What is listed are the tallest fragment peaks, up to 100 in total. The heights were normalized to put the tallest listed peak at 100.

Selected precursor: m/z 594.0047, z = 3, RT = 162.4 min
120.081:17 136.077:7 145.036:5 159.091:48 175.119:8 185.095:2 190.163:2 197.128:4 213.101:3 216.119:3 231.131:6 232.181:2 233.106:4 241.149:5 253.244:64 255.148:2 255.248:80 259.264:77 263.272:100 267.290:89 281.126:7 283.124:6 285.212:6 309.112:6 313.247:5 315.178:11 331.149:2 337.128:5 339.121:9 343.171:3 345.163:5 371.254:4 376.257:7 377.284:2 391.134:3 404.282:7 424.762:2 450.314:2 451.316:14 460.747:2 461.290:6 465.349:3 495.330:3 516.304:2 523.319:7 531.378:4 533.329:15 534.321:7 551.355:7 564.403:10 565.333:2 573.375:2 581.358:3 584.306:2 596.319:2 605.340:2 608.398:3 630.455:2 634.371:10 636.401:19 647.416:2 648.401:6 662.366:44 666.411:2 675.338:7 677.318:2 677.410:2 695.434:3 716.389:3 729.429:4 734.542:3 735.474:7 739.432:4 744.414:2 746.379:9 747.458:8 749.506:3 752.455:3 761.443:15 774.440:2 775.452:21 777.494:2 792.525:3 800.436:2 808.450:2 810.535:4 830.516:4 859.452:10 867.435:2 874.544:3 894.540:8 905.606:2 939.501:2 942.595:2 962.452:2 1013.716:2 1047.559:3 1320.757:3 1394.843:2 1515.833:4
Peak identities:
mz,ion
175.119,y1+ +R
675.338,y6+
746.379,y7+ +A
859.452,y8+ +L
376.257,b1+ +[+304.2071]-A
523.319,b2+ +F
636.401,b3+ +I
735.474,b4+ +V
495.330,a2+
608.398,a3+
120.081,Imm-F
159.091,Imm-W
Peptide matches:
#1 [+304.2071]-AFIVWLANGDTLR (prob. 0.98)
PTMs: a TMTpro tag on the N-terminus | Error: -4.6 ppm | Bond coverage: 8 of 12 | Source protein: Transducin beta-like protein 2 (Tbl2, A0A3L7HMJ0) | Location: 147-159 | Neutral mass: 1778.992 Da | Stretches of unproven order: N8-L12

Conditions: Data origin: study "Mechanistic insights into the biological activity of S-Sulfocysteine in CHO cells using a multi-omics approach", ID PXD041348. The sample was taken from Cricetulus griseus. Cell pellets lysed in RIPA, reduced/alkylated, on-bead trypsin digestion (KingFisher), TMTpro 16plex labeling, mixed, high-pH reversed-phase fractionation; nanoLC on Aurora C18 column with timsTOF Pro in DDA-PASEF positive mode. Sample details: run type: fraction series; strain: CHO-K1 GS; material: cells; extract: tryptic peptides, high pH reversed-phase fraction; fraction: fraction 4. The proteins underwent trypsin digestion. Mass spectrometer used: timsTOF Pro.